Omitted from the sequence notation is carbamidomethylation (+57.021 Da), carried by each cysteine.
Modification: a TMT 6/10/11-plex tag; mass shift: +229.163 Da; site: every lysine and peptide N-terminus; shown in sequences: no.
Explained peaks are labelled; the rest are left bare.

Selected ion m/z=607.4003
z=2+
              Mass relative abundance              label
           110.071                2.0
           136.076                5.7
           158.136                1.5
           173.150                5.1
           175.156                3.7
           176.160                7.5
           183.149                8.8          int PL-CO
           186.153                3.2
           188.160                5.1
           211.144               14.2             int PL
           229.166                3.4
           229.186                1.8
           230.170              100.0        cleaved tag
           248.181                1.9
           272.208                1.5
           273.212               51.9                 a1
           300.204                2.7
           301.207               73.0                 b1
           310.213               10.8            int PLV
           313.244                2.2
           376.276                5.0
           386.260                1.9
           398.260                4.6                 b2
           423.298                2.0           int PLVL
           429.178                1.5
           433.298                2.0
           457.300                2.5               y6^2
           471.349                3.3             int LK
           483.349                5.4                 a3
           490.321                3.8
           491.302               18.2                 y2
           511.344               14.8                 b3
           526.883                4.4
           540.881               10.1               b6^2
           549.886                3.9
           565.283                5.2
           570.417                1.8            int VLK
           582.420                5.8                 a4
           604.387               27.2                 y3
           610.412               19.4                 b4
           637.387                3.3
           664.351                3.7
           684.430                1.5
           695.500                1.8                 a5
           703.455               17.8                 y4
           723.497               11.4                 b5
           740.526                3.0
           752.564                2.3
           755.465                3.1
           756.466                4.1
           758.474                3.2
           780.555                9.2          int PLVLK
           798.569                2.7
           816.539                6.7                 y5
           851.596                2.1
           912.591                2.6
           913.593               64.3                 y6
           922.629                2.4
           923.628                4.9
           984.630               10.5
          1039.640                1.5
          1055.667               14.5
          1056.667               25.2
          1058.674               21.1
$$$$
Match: APLVLKD (prob. 99%)
PTMs: only the fixed ones; Formula: C51[13C]8H102N10[15N]2O14; Calculated mass: 1212.7848 Da; Mass error: +1.1 ppm; Intensity explained: 72%; Bond coverage: 6 of 6; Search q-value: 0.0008; Species: Rattus norvegicus; Measured neutral mass: 1212.786 Da

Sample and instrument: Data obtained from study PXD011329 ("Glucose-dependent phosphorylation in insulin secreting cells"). The sample analysed here came from Rattus norvegicus. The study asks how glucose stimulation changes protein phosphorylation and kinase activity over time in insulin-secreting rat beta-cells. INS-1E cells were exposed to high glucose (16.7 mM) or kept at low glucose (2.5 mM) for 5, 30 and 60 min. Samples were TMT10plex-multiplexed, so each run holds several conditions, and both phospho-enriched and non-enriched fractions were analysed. Sample conditions: strain: INS-1E; material: cell lysate; medium: Krebs-Ringer bicarbonate HEPES buffer; multiplexed conditions: high glucose 16.7 mM and low glucose 2.5 mM at 5, 30 and 60 min. Enzyme used for proteolysis: trypsin. Instrument for these spectra: LTQ Orbitrap Elite.